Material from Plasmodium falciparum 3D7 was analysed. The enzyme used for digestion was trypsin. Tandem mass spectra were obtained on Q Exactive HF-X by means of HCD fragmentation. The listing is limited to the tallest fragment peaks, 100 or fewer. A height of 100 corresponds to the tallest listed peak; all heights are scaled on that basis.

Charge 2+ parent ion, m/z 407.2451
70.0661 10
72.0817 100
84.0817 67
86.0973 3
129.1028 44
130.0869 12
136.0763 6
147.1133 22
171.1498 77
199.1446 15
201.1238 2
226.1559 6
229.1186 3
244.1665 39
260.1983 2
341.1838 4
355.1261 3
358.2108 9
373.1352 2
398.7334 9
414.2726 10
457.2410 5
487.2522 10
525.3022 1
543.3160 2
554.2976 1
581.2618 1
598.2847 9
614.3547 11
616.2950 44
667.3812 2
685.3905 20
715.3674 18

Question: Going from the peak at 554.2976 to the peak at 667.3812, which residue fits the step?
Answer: The interval measures 113.0836 and matches leucine or isoleucine (L/I), residue mass 113.0841.

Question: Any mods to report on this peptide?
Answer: Modifications to report: none.

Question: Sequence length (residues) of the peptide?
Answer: 8 amino acid residues.

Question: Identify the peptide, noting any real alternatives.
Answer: KAAEGPLK - 99%

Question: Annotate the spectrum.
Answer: [(70.0661, "imm P"), (84.0817, "imm K-NH3"), (86.0973, "imm L/I"), (129.1028, "y(1)-H2O"), (130.0869, "y(1)-NH3"), (147.1133, "y(1)"), (260.1983, "y(2)"), (398.7334, "p-NH3 2+"), (414.2726, "y(4)"), (457.2410, "b(5)"), (525.3022, "y(5)-H2O"), (543.3160, "y(5)"), (554.2976, "b(6)"), (614.3547, "y(6)"), (667.3812, "b(7)"), (685.3905, "y(7)")]